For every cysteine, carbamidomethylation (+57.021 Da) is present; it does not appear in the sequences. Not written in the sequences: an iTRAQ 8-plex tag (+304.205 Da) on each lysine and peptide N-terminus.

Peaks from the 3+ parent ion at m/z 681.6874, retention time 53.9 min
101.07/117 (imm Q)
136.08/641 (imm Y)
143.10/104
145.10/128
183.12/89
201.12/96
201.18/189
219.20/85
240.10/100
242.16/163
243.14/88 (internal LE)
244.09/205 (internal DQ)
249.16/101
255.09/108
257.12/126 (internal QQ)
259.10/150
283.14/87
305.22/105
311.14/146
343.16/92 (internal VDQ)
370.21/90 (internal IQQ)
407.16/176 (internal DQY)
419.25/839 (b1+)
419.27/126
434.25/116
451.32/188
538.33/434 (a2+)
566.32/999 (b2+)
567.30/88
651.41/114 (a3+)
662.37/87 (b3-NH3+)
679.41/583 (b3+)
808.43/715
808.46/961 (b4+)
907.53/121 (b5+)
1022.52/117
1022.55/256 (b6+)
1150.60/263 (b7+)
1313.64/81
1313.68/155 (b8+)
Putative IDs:
* NFLEVDQYIIQQAAS, 50%
* NFLEVDQYLIQQAAS, 50%
The sequence fits with Ile and with Leu.

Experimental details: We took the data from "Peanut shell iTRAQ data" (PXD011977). In terms of species, the sample is from Arachis hypogaea. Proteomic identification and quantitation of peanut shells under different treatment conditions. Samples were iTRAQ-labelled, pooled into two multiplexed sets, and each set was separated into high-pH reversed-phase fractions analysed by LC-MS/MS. Conditions of this sample: run type: fraction series; material: shell; extract: high-pH reversed-phase peptide fraction; itraq channels: mixed treatment conditions. Digestion of the proteins employed trypsin. Instrument = TripleTOF 5600.